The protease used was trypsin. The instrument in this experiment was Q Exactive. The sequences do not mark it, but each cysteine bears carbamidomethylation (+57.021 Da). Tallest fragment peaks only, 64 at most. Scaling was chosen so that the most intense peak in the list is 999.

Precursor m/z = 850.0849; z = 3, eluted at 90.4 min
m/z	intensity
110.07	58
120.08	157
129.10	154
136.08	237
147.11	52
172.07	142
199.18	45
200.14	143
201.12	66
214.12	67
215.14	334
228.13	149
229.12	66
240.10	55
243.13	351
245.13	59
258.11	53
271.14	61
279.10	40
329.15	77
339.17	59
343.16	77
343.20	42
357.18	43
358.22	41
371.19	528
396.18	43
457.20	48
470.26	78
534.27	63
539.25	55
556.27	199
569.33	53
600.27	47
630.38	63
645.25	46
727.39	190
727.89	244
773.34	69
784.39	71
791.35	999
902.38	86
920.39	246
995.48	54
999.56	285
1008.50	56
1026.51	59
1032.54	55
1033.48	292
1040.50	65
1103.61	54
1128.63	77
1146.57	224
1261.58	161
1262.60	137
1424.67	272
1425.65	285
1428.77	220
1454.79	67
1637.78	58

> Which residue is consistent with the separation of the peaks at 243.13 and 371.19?
The gap comes to 128.06. The residue that fits is glutamine (Q), residue mass 128.06.

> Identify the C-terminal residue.
Lysine, written K.

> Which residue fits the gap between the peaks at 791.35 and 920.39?
A difference of 129.04 is observed; it matches glutamate (E), residue mass 129.04.

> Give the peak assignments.
147.11 -> y1 +K, 534.27 -> y4 +YHS, 791.35 -> y6 +PC, 396.18 -> y6²⁺, 920.39 -> y7 +E, 1033.48 -> y8 +L, 1146.57 -> y9 +I, 1261.58 -> y10 +D, 1424.67 -> y11 +Y, 1637.78 -> y13 +NV, 243.13 -> b2 +IE, 371.19 -> b3 +Q, 470.26 -> b4 +V, 569.33 -> b5 +V, 129.10 -> y1-H2O, 773.34 -> y6-H2O, 902.38 -> y7-H2O, 1008.50 -> b9-NH3, 215.14 -> a2, 343.20 -> a3, 200.14 -> int. QV-CO, 201.12 -> int. DL-CO, 214.12 -> int. VN, 228.13 -> int. QV, 229.12 -> int. DL, 240.10 -> int. EQ-H2O, 258.11 -> int. EQ, 279.10 -> int. YD, 329.15 -> int. VND, 339.17 -> int. EQV-H2O, 343.16 -> int. NDL, 357.18 -> int. EQV, 457.20 -> int. NDLN, 645.25 -> int. PCYHS, 110.07 -> Imm-H, 136.08 -> Imm-Y

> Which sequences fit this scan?
IEQVVNDLNVYDILEPCYHSK 0.99

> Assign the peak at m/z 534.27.
The ion observed at m/z 534.27 is y4. It represents the last 4 residues (YHSK), charge 1+.

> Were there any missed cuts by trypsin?
There are none.

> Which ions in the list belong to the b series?
b2, b3, b4 and b5.